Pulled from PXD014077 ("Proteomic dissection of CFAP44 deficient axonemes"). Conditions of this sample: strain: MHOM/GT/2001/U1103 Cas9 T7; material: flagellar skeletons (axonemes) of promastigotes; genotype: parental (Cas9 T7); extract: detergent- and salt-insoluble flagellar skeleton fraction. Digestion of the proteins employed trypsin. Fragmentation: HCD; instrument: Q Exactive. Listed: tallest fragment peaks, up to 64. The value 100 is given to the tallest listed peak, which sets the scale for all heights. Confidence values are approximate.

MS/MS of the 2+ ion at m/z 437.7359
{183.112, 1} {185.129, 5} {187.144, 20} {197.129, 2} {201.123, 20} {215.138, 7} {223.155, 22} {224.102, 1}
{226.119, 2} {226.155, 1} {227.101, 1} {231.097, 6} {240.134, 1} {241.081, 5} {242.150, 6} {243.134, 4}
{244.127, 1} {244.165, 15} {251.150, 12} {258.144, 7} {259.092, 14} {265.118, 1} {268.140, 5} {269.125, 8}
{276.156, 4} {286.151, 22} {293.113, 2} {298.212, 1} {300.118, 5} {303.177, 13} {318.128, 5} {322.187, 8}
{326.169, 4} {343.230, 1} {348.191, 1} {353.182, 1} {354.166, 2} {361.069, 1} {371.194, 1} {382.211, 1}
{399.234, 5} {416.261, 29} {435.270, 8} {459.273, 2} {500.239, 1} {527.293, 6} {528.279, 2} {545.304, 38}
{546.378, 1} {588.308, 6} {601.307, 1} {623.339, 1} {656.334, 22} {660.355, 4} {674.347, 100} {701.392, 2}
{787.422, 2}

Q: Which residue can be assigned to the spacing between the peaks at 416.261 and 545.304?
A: The interval measures 129.043 and matches glutamate (E), residue mass 129.043.

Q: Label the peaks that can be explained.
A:
y(2) 303.18
y(3) 416.26
y(4) 545.30
y(5) 674.35
y(6) 787.42
b(2) 201.12
y(2)-NH3 286.15
y(3)-NH3 399.23
y(4)-H2O 527.29
y(4)-NH3 528.28
y(5)-H2O 656.33
b(2)-H2O 183.11
LE-CO internal 215.14
EE-CO internal 231.10
EE-H2O internal 241.08
IQ internal 242.15
LE internal 243.13
EE internal 259.09
EIQ-H2O internal 353.18
EIQ internal 371.19

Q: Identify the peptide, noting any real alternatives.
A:
* SLEEIQR (prob. 90%)
* SIEEIQR (prob. 5%)
The I/L forms fit the peaks equally well.

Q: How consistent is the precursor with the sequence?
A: m/z (calc) = 437.7351; error = +1.9 ppm.

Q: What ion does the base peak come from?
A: Ion y(5) is the peak at m/z 674.347: the last 5 residues (EEIQR), charge 1+.